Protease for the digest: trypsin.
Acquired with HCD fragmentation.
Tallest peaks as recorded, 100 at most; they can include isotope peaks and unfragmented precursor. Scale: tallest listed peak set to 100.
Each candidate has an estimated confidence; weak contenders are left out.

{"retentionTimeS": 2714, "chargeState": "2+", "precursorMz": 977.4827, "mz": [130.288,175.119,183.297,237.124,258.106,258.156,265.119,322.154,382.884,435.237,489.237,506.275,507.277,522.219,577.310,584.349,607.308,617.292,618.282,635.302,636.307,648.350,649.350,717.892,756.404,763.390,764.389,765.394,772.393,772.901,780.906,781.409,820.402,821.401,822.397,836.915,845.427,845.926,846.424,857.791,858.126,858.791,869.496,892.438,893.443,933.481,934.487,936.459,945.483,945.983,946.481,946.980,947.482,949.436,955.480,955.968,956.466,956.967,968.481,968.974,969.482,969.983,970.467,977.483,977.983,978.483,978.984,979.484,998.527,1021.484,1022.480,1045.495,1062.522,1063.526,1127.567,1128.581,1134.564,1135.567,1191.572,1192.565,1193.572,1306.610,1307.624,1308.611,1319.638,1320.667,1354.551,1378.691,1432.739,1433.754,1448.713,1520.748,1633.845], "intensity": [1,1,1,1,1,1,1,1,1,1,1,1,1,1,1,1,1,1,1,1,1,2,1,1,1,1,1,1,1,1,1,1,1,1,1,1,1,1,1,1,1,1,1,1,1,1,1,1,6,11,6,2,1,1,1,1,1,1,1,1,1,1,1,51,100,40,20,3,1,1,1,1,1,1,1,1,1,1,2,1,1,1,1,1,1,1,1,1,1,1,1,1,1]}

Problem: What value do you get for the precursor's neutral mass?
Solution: The value is 1952.951 Da, the product of (m/z − 1.00728) and 2.

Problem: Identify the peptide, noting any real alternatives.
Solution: TYEQLKEELGDAAAIM(+15.99)R
Certainty: confident

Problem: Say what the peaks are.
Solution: y1 (175.119), y2 (322.154), y3 (435.237), y4 (506.275), y5 (577.310), y6 (648.350), y8 (820.402), y9 (933.481), y10 (1062.522), y13 (1432.739), y14^2 (780.906), y15^2 (845.427), b2 (265.119), b4 (522.219), b5 (635.302), b6 (763.390), b7 (892.438), b8 (1021.484), b9 (1134.564), b10 (1191.572), b11 (1306.610), y2-CH4SO (258.156), y6-CH4SO (584.349), y8-CH4SO (756.404), y10-CH4SO (998.527), y10-NH3 (1045.495), y11-CH4SO (1127.567), y14-NH3^2 (772.393), y15-NH3^2 (836.915), b5-H2O (617.292), b5-NH3 (618.282), a2 (237.124), a5 (607.308), p-CH4SO^2 (945.483), p-H2O^2 (968.481), p^2 (977.483), int EQ (258.106), y4 M+1 (507.277), b5 M+1 (636.307), y6 M+1 (649.350), b6 M+1 (764.389), b6 M+2 (765.394), y14-NH3^2 M+1 (772.901), y14^2 M+1 (781.409), y8 M+1 (821.401), y8 M+2 (822.397), b7 M+1 (893.443), y9 M+1 (934.487), p-CH4SO^2 M+1 (945.983), p-CH4SO^2 M+2 (946.481), p-CH4SO^2 M+3 (946.980), p^2 M+1 (977.983), p^2 M+2 (978.483), p^2 M+3 (978.984), b8 M+1 (1022.480), y10 M+1 (1063.526), y11-CH4SO M+1 (1128.581), b9 M+1 (1135.567), b10 M+1 (1192.565), b10 M+2 (1193.572), b11 M+1 (1307.624), y13 M+1 (1433.754)

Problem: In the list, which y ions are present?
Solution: y1, y2, y3, y4, y5, y6, y8, y9, y10, y13, y14 and y15.

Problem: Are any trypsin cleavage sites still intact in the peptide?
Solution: The sequence shows 1: after K6.